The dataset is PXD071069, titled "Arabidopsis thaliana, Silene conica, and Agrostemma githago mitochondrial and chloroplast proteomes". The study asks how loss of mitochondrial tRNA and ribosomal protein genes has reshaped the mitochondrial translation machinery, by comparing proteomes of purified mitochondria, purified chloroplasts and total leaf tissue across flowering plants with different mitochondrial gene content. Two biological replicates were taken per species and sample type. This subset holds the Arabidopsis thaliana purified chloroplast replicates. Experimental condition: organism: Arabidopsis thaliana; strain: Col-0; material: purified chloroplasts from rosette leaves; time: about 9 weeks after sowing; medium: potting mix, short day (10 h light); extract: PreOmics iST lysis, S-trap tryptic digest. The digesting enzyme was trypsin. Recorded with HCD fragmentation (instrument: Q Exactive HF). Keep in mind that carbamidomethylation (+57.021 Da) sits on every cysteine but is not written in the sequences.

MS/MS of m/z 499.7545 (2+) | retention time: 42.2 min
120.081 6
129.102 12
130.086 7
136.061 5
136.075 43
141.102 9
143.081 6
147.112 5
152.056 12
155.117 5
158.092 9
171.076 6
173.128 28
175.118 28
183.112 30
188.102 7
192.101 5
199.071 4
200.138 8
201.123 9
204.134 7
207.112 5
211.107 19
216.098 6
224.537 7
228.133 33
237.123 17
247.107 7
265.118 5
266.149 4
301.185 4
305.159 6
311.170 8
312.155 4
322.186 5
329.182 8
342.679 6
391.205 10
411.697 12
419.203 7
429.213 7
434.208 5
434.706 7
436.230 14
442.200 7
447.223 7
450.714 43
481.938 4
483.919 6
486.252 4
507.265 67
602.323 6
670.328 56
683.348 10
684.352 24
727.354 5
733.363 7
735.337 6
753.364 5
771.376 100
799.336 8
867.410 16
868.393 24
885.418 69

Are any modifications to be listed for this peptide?
No reportable modification.

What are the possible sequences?
INTYANFR - confident

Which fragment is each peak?
120.081 immonium F; 136.075 immonium Y; 158.092 y1-17; 175.118 y1; 188.102 int NT-28; 200.138 a2; 211.107 b2-17; 216.098 int NT; 228.133 b2; 237.123 int TY-28; 247.107 int TY-18; 265.118 int TY; 301.185 a3; 305.159 y2-17; 311.170 b3-18; 312.155 b3-17; 322.186 y2; 329.182 b3; 419.203 y3-17; 434.208 y7-18^2; 436.230 y3; 507.265 y4; 670.328 y5; 753.364 y6-18; 771.376 y6; 867.410 y7-18; 868.393 y7-17; 885.418 y7

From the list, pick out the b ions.
b2 and b3.

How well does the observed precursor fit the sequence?
Error in ppm: -3.7 (calculated m/z 499.7563).

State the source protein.
1,4-alpha-glucan-branching enzyme 2-1, chloroplastic/amyloplastic (SBE2.1, O23647, Arabidopsis thaliana), residues 342 to 349 (other genes whose proteins hold it: 2).